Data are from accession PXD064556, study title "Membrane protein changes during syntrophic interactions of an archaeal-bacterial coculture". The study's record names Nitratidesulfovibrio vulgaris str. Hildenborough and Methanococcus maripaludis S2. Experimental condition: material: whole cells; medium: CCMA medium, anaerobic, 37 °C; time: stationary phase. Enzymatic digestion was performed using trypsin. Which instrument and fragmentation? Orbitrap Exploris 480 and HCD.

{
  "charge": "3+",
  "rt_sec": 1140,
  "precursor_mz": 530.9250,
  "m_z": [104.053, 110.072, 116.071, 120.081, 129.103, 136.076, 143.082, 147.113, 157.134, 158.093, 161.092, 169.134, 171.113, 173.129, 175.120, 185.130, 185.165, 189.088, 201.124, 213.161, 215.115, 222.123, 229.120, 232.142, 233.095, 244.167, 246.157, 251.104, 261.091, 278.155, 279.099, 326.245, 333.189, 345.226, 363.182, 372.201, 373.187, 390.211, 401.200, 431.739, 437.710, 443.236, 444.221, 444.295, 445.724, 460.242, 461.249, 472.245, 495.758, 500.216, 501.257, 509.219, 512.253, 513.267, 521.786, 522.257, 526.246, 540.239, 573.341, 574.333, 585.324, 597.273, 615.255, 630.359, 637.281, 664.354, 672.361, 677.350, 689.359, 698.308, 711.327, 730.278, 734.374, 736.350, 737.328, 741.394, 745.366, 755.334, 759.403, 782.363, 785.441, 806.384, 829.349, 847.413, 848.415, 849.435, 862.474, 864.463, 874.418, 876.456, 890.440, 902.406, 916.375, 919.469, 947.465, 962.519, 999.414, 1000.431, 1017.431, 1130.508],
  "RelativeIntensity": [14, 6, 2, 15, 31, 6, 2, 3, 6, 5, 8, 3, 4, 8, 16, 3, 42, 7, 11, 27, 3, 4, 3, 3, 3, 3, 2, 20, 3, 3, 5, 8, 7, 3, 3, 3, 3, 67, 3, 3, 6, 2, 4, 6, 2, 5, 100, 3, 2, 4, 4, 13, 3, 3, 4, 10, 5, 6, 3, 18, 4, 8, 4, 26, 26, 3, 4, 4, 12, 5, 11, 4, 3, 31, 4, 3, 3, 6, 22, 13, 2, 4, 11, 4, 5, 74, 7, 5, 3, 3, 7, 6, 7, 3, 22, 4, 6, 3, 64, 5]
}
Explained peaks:
imm H 110.072
imm F 120.081
internal-IA-CO 157.134
y1-NH3 158.093
a2 161.092
y1 175.120
internal-IA 185.130
b2 189.088
internal-DI-CO 201.124
y2-NH3 215.115
y5-H2O^2+ 222.123
internal-DI 229.120
y2 232.142
y3 333.189
y4-H2O 372.201
y4-NH3 373.187
y4 390.211
y5-H2O 443.236
y5-NH3 444.221
y5 461.249
b10-H2O^2+ 500.216
b10^2+ 509.219
b5 540.239
y6 574.333
y7 689.359
b7 698.308
y15-H2O^2+ 736.350
b8-H2O 737.328
y15^2+ 745.366
b8 755.334
b9 902.406
b10-H2O 999.414
b10 1017.431
b11 1130.508
Best candidate: TSVDHGTGFDIAGTGR
Estimated probability: 99%
Theoretical neutral mass: 1589.7434 Da
Mass error: +6.1 ppm
Backbone bonds with an ion: 12 of 15
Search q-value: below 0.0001
Measured neutral mass: 1589.753 Da
Residues the ladder does not order: V3-H5, G6-T7
Probably co-isolated: DYANAYGMR, 2+, precursor 530.73. Ions: b2 279.099, y3 363.182, y4 526.246, y6 711.327, y7 782.363